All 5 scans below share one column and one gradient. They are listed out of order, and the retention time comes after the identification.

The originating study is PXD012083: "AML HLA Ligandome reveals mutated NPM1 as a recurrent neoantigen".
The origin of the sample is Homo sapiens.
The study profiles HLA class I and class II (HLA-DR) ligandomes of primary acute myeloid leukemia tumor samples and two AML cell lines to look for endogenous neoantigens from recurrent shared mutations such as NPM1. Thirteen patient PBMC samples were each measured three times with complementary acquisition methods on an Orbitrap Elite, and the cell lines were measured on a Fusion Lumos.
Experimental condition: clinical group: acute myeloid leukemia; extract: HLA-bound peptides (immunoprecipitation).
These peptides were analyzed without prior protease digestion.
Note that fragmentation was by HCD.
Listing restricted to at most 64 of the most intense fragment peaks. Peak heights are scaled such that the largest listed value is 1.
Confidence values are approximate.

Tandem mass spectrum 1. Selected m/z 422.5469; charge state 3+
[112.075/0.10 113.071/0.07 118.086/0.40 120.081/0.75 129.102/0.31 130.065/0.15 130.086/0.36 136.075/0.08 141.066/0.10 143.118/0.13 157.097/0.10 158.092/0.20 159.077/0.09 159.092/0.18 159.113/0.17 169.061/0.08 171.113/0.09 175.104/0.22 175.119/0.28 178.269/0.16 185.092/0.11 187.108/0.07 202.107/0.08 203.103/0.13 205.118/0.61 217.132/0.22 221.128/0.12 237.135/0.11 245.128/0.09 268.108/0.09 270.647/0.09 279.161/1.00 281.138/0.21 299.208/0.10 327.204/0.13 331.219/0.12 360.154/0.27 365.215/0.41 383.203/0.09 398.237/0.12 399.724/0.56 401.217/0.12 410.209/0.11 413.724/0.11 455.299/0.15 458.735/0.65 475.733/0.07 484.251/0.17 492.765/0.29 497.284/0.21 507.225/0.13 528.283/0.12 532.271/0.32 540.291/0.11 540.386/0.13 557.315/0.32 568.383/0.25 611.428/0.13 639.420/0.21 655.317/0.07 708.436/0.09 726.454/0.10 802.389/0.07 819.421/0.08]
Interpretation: TTFPFDPERR (prob. 0.99)
Annotated peaks:
- 279.16: y4++
- 120.08: immonium F
- 458.74: y7++
- 557.32: y4
- 532.27: y8++
- 175.12: y1
- 360.15: PFD internal
- 158.09: y1-NH3
- 203.10: b2
- 507.23: FPFD internal
- 331.22: y2
- 540.29: y4-NH3
- 185.09: b2-H2O
- 410.21: y6++
- 270.65: y4-NH3++
- 383.20: PER internal
- 802.39: y6-NH3
- 655.32: y5-NH3
Elution time: 62.5 minutes

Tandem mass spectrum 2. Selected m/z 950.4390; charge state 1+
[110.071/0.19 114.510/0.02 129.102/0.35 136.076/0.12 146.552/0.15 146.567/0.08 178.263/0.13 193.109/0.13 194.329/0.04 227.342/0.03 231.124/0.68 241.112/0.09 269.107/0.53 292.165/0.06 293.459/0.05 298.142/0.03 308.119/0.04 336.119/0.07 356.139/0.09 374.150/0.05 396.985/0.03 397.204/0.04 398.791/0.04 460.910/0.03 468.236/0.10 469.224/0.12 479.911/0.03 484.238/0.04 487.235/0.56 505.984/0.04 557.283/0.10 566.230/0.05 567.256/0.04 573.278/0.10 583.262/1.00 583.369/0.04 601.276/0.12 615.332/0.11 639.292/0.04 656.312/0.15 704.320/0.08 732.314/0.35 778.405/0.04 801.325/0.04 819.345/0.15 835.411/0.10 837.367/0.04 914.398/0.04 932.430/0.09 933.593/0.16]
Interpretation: DGYKHMSL (prob. 0.99)
Annotated peaks:
- 583.26: b5-H2O
- 487.24: y4
- 269.11: HM internal
- 732.31: b6
- 110.07: immonium H
- 819.35: b7
- 601.28: b5
- 136.08: immonium Y
- 469.22: y4-H2O
- 615.33: y5
- 835.41: y7
- 573.28: a5
- 356.14: HMS internal
- 241.11: HM-CO internal
- 932.43: precursor-H2O
- 704.32: a6
- 336.12: b3
- 292.17: YK internal
- 801.33: b7-H2O
- 484.24: KHMS internal
- 397.20: KHM internal
- 308.12: a3
- 778.41: y6
Elution time: 44.1 minutes

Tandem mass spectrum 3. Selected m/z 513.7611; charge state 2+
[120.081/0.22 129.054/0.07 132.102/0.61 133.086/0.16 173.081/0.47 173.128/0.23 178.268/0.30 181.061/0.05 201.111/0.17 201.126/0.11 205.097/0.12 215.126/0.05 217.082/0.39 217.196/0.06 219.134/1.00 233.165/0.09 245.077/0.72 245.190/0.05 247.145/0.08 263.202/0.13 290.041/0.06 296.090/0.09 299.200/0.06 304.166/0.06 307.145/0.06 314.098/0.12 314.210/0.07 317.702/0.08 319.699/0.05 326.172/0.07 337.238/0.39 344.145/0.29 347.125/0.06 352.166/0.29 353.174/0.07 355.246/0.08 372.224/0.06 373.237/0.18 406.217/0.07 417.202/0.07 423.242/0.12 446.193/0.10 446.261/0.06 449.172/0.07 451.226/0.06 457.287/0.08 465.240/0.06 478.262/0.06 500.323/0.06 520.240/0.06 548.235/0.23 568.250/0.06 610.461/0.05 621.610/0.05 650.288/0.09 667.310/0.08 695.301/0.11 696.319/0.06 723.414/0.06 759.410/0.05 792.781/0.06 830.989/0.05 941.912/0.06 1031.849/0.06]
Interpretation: DEVFGFISL (prob. 0.99)
Annotated peaks:
- 219.13: y2
- 245.08: b2
- 132.10: y1
- 217.08: a2
- 344.15: b3
- 352.17: FGF internal
- 548.24: b5
- 120.08: immonium F
- 205.10: FG internal
- 201.13: y2-H2O
- 695.30: b6
- 667.31: a6
- 247.15: VF internal
- 314.21: y3-H2O
- 520.24: a5
- 304.17: VFG internal
Elution time: 102.7 minutes

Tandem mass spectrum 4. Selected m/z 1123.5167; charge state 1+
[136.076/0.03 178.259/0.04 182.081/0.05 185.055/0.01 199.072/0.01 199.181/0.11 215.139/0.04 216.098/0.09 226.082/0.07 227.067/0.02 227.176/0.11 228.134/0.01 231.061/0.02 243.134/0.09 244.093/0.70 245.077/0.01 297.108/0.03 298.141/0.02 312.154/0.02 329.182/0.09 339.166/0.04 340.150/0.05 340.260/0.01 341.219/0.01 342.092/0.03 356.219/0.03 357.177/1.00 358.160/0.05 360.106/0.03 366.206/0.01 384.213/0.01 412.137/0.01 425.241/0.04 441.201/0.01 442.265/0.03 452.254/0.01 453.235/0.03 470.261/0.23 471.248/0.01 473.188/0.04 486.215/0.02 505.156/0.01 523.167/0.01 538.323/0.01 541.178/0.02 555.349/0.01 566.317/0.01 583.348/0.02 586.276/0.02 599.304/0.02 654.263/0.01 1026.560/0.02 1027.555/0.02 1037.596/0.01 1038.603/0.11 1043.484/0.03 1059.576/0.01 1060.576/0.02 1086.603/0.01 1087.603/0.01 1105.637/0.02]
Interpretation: NEIIIEDDY (prob. 0.99)
Annotated peaks:
- 357.18: b3
- 244.09: b2
- 470.26: b4
- 227.18: II internal
- 199.18: II-CO internal
- 216.10: a2
- 329.18: a3
- 243.13: EI internal
- 182.08: y1
- 358.16: IED internal
- 340.15: IED-H2O internal
- 215.14: EI-CO internal
- 473.19: IEDD internal
- 342.09: EDD-H2O internal
- 453.24: b4-NH3
- 136.08: immonium Y
- 356.22: EII internal
- 360.11: EDD internal
- 297.11: y2
- 442.27: a4
- 231.06: DD internal
- 541.18: y4
- 227.07: ED-H2O internal
- 583.35: b5
- 340.26: III internal
- 471.25: IIED internal
- 654.26: y5
- 555.35: a5
- 566.32: b5-NH3
- 412.14: y3
- 452.25: b4-H2O
- 245.08: ED internal
- 523.17: y4-H2O
Elution time: 75.3 minutes

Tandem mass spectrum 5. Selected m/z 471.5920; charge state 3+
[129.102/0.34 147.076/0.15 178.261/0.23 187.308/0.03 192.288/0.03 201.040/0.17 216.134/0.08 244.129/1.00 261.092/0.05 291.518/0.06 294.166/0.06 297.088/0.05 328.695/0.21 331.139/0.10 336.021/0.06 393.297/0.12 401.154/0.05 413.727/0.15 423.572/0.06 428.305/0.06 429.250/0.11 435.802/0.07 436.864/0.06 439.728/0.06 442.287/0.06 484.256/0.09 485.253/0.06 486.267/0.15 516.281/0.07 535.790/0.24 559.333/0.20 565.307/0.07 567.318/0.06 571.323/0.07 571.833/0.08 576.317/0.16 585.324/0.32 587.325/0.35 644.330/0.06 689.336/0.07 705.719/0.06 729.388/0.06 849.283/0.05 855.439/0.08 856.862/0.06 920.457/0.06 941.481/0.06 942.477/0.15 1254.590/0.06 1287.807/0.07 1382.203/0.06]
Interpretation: SGKRSAPGGGSKVPQ (prob. 0.99)
Annotated peaks:
- 244.13: y2
- 587.33: b6
- 585.32: b13++
- 535.79: b12++
- 559.33: a6
- 576.32: b13-H2O++
- 147.08: y1
- 413.73: y9++
- 942.48: b11
- 429.25: b4
- 855.44: b10
- 216.13: SK internal
- 516.28: b5
- 729.39: y8
- 423.57: y13+++
- 294.17: b6++
Elution time: 9.3 minutes